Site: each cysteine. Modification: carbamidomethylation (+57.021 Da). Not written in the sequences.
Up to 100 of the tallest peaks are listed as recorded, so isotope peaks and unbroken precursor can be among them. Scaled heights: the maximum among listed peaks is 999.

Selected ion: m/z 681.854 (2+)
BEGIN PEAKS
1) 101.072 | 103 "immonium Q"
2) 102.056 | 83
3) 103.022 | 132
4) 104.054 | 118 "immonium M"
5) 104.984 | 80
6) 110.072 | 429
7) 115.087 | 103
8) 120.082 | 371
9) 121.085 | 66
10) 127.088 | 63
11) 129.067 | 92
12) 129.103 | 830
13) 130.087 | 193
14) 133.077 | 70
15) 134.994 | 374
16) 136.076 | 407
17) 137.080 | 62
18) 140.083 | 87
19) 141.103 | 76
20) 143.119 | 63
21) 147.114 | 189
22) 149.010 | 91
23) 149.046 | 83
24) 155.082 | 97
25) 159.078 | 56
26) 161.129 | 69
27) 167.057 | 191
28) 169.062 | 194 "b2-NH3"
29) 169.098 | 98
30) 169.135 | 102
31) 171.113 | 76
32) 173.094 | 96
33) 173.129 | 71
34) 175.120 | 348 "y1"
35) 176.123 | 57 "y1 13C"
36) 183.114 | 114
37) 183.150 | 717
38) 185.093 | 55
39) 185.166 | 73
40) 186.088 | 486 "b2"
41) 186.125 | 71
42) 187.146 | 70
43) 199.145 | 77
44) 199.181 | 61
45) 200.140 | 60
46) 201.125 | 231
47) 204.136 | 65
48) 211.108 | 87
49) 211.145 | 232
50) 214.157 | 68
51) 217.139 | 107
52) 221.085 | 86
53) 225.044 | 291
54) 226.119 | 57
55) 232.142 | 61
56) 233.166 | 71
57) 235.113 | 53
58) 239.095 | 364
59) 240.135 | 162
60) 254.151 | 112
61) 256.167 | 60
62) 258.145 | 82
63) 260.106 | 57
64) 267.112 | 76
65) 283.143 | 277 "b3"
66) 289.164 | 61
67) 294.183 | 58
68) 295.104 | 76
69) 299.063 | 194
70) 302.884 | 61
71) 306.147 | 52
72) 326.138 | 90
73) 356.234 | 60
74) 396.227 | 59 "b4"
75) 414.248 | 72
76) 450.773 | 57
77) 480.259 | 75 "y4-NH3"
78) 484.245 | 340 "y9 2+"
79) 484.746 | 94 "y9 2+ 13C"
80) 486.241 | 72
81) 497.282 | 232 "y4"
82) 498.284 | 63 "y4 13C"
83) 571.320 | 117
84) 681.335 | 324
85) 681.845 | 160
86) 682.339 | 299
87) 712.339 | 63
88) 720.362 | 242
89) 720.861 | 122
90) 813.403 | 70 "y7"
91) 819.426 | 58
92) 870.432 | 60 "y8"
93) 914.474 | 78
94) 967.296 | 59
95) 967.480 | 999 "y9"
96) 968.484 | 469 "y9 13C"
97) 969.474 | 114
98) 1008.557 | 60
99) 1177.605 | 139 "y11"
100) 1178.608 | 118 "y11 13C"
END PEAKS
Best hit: GQPIPGGQMPPQR
How sure: confident
Competing matches: -
Modified residues: none
Calculated monoisotopic mass: 1361.6874 Da

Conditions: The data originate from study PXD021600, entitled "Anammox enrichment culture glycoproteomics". The study's record names Candidatus Kuenenia stuttgartensis and Candidatus Brocadia sapporoensis. Experimental condition: material: enrichment culture biomass. The peptides result from digestion with trypsin. Run on Q Exactive, fragmented with HCD.